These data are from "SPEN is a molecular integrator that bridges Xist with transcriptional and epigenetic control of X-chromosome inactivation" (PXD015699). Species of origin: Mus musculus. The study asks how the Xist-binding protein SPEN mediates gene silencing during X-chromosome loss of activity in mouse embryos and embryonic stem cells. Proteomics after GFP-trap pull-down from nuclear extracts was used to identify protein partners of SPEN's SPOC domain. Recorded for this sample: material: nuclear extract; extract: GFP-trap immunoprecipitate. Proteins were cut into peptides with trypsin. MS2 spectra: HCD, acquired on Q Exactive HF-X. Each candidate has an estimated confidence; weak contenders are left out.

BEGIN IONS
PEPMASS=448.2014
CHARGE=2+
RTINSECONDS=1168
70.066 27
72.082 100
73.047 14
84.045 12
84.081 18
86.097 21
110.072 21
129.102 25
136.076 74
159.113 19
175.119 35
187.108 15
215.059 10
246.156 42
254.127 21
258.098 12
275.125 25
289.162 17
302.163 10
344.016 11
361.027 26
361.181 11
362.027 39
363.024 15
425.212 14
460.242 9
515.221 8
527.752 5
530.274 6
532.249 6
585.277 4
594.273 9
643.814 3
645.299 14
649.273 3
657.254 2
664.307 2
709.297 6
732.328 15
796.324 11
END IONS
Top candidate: VSDYEM(ox)K(+8) (tentative)
Assignments:
72.082,imm(V)
84.045,imm(E-H2O)
136.076,imm(Y)
159.113,a2
187.108,b2
302.163,y2
530.274,y4-CH4SO
594.273,y4
645.299,y5-CH4SO
709.297,y5
732.328,y6-CH4SO
796.324,y6